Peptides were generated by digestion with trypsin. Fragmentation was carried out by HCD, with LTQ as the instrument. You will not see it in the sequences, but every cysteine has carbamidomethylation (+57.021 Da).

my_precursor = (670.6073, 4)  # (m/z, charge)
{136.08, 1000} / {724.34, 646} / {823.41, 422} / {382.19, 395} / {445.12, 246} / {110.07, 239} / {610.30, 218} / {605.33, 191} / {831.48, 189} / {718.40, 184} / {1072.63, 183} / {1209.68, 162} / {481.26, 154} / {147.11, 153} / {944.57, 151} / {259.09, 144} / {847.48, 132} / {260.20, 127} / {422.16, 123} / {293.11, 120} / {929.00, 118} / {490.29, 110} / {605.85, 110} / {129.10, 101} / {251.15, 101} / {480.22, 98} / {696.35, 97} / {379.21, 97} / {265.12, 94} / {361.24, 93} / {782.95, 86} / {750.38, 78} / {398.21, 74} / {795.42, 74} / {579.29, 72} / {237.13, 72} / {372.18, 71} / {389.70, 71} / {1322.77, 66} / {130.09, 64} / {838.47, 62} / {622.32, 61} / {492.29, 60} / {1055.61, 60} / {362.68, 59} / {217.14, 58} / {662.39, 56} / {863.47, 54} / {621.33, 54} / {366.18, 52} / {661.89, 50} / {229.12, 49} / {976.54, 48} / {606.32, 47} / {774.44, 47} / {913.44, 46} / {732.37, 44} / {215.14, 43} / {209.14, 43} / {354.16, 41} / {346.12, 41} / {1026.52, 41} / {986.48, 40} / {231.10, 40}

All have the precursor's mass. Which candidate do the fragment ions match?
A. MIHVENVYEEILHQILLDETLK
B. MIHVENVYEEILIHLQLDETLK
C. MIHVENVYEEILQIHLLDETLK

(A)
Matched b and y ions: 22 for A, 18 for B and 19 for C.

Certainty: 0.99
Peak labels:
110.07  immonium H
129.10  y1-H2O
130.09  y1-NH3
136.08  immonium Y
147.11  y1
215.14  internal-TL
217.14  a2
229.12  internal-VE
231.10  internal-ET
237.13  y4-NH3^2
251.15  internal-IH
259.09  internal-EE
260.20  y2
265.12  internal-YE-CO
293.11  internal-YE
346.12  internal-DET
354.16  b6-NH3^2
361.24  y3
362.68  b6^2
366.18  internal-HVE
372.18  internal-EEI
379.21  internal-LHQ
382.19  b3
422.16  internal-YEE
480.22  internal-HVEN
481.26  b4
490.29  y4
492.29  internal-ILHQ
579.29  b14^3
610.30  b5
661.89  y11^2
662.39  y11^2+i
696.35  a6
718.40  y6
724.34  b6
774.44  y13-NH3^2
782.95  y13^2
795.42  a7
823.41  b7
831.48  y7
838.47  y14-H2O^2
847.48  y14^2
929.00  y15^2
944.57  y8
986.48  b8
1072.63  y9
1209.68  y10
1322.77  y11